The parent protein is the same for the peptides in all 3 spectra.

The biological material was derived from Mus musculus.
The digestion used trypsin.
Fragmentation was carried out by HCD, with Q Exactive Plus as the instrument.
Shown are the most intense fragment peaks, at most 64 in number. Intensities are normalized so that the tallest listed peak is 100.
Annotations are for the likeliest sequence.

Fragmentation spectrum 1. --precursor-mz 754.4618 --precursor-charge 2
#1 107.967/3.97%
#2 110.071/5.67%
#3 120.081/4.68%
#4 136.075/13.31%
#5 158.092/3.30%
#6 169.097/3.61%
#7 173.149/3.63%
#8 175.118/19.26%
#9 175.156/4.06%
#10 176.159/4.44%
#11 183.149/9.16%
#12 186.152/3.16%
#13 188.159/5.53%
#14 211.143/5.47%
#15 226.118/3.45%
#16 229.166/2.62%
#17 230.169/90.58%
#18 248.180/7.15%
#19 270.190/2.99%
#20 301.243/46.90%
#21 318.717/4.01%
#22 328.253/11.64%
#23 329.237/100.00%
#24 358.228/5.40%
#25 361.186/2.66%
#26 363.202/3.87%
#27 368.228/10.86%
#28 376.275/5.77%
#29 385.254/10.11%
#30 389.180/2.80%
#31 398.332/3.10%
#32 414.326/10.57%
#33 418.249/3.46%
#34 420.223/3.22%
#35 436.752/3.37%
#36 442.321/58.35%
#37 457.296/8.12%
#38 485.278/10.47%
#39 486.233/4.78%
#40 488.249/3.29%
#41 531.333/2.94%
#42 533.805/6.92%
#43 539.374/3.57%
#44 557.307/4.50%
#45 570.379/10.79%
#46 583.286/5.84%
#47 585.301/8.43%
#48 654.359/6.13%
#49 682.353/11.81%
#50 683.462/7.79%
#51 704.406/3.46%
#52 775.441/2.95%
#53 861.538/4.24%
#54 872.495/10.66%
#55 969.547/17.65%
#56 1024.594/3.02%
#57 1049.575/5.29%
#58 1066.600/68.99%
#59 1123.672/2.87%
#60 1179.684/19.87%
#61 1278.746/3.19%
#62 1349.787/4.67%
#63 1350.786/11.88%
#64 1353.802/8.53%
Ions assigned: y1 +R (175.118), y3 +PI (385.254), y6 +GYV (704.406), y7 +A (775.441), y8 +P (872.495), y8(2+) (436.752), y9 +P (969.547), y9(2+) (485.278), y10 +P (1066.600), y10(2+) (533.805), y11 +L (1179.684), b1 +(+229.16)-V (329.237), b2 +L (442.321), b3 +P (539.374), b7 (861.538), b8 +Y (1024.594), b9 +V (1123.672), y1-NH3 (158.092), y2-H2O (270.190), y3-NH3 (368.228), y10-NH3 (1049.575), a1 (301.243), a2 (414.326), int. PA (169.097), int. LP-CO (183.149), int. LP (211.143), int. PAG (226.118), int. PPPA (363.202), int. PAGY (389.180), int. PPPAG (420.223), int. PPAGY (486.233), int. PAGYV (488.249), int. PPPAGY (583.286), int. PPAGYV (585.301), imm. Y (136.075), tag ion (230.169)
First choice: (+229.16)-VLPPPAGYVPIR (prob. 99%)

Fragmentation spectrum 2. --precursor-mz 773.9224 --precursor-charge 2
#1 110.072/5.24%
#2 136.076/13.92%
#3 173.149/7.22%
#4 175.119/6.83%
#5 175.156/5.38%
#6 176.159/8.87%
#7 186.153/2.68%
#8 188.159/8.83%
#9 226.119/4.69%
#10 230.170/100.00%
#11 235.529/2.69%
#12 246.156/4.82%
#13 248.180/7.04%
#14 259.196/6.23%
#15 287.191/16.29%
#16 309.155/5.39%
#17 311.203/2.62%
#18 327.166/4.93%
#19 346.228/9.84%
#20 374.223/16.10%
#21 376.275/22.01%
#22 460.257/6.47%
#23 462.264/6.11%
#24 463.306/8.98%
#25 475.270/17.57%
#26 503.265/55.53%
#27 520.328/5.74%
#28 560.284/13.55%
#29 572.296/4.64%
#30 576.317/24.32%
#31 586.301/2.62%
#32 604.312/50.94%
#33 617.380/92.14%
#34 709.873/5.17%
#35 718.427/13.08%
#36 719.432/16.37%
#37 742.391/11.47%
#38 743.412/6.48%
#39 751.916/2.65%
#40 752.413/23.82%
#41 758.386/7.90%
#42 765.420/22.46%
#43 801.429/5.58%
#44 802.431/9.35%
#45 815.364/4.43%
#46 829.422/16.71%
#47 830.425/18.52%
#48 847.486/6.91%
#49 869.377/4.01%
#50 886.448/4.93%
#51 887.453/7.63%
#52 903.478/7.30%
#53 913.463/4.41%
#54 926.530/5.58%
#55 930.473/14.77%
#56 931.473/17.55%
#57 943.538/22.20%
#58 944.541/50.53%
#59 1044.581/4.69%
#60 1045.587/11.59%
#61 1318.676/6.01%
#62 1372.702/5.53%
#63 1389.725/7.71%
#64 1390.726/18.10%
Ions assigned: y1 +K(+229.16) (376.275), y2 +S (463.306), y3 +G (520.328), y4 +P (617.380), y5 +T (718.427), y8 +PGA (943.538), y9 +T (1044.581), b1 +(+229.16)-G (287.191), b2 +S (374.223), b3 +E (503.265), b4 +T (604.312), b6 +PG (758.386), b7 +A (829.422), b8 +T (930.473), b4-H2O (586.301), a1 (259.196), a2 (346.228), a3 (475.270), a4 (576.317), a7 (801.429), p-NH3(2+) (765.420), int. PGA (226.119), int. TPGA (327.166), tag ion (230.170)
First choice: (+229.16)-GSETPGATPGSK(+229.16) (prob. 99%)

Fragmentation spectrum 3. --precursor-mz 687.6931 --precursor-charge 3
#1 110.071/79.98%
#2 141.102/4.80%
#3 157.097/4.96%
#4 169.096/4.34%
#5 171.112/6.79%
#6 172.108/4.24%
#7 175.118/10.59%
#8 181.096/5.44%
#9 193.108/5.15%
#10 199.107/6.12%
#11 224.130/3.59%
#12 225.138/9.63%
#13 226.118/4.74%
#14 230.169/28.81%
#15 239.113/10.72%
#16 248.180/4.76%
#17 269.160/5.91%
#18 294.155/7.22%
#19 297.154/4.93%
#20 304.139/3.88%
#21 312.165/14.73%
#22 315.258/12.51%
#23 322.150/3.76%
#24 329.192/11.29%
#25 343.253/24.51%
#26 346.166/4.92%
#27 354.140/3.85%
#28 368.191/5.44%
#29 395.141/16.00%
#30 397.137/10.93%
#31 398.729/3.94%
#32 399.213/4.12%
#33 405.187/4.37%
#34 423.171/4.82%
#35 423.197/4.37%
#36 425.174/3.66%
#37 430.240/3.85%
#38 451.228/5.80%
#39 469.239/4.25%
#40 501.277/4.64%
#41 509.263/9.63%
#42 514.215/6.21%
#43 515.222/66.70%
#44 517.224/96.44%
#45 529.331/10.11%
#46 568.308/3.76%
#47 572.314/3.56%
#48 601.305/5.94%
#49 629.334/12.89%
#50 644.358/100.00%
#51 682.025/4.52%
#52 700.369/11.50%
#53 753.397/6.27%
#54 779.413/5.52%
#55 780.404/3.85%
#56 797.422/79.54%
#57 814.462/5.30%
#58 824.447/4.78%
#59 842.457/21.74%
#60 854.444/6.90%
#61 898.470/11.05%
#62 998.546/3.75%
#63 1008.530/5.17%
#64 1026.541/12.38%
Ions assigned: y1 +R (175.118), y3 +PG (329.192), y4 +T (430.240), y5 +A (501.277), y6 +A (572.314), y7 +G (629.334), y8 +A (700.369), y9 +P (797.422), y9(2+) (399.213), y10 +T (898.470), b1 +(+229.16)-I (343.253), b2 +W (529.331), b3 +D (644.358), b5 +PT (842.457), b7 +PS (1026.541), y3-NH3 (312.165), y9-H2O (779.413), y9-NH3 (780.404), y11-H2O(2+) (509.263), y13-H2O(2+) (601.305), b5-H2O (824.447), b7-H2O (1008.530), a1 (315.258), a5 (814.462), a7 (998.546), int. PA-CO (141.102), int. PA (169.096), int. PT-CO (171.112), int. PT-H2O (181.096), int. PT (199.107), int. PAG (226.118), int. HT (239.113), int. PAGA (297.154), int. PSH-H2O (304.139), int. PSH (322.150), int. PAGAA (368.191), int. TPSH (423.197), int. PAGAAT (469.239), imm. H (110.071), tag ion (230.169)
First choice: (+229.16)-IWDPTPSHTPAGAATPGR (prob. 99%)

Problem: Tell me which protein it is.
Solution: Splicing factor 3B subunit 1 (Sf3b1, Q99NB9).

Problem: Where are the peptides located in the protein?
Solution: GSETPGATPGSK (241-252), IWDPTPSHTPAGAATPGR (253-270), VLPPPAGYVPIR (414-425).

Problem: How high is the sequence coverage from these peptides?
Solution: They cover 42 of 1304 residues (3%).